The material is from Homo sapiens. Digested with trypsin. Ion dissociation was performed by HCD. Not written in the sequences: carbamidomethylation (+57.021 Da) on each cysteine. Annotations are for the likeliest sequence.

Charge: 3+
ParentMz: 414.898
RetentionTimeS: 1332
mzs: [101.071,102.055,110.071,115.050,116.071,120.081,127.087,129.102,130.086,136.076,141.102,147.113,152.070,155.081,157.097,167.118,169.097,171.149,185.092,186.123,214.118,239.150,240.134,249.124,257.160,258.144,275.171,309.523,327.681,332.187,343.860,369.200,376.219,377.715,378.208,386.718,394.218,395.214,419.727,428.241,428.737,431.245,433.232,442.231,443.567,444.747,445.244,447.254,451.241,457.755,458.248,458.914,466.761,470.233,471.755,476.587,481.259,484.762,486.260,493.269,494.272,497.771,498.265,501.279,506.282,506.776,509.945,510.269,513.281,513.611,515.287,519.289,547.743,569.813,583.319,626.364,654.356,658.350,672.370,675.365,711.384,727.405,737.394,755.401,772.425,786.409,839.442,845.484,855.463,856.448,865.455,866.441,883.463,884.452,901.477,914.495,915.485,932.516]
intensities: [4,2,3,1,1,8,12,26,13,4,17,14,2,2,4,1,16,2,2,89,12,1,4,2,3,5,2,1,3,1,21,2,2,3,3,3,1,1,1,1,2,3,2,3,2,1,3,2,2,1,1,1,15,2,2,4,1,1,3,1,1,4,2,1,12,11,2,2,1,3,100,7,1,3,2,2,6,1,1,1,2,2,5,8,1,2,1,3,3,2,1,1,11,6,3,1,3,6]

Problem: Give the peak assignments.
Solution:
| m/z | ion |
|---|---|
| 147.113 | y1+ |
| 275.171 | y2+ |
| 376.219 | y3+ |
| 447.254 | y4+ |
| 845.484 | y7+ |
| 932.516 | y8+ |
| 466.761 | y8++ |
| 515.287 | y9++ |
| 343.860 | y9+++ |
| 214.118 | b2+ |
| 484.762 | b9++ |
| 129.102 | y1-H2O+ |
| 130.086 | y1-NH3+ |
| 257.160 | y2-H2O+ |
| 258.144 | y2-NH3+ |
| 915.485 | y8-NH3+ |
| 457.755 | y8-H2O++ |
| 458.248 | y8-NH3++ |
| 506.282 | y9-H2O++ |
| 506.776 | y9-NH3++ |
| 186.123 | a2+ |
| 157.097 | internal PS-CO |
| 185.092 | internal PS |
| 470.233 | internal PSER |
| 583.319 | internal PSERI |
| 654.356 | internal PSERIA |
| 101.071 | imm(Q) |
| 102.055 | imm(E) |

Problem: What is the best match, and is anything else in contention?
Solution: NVPSERIATQK
Probability correct: 99%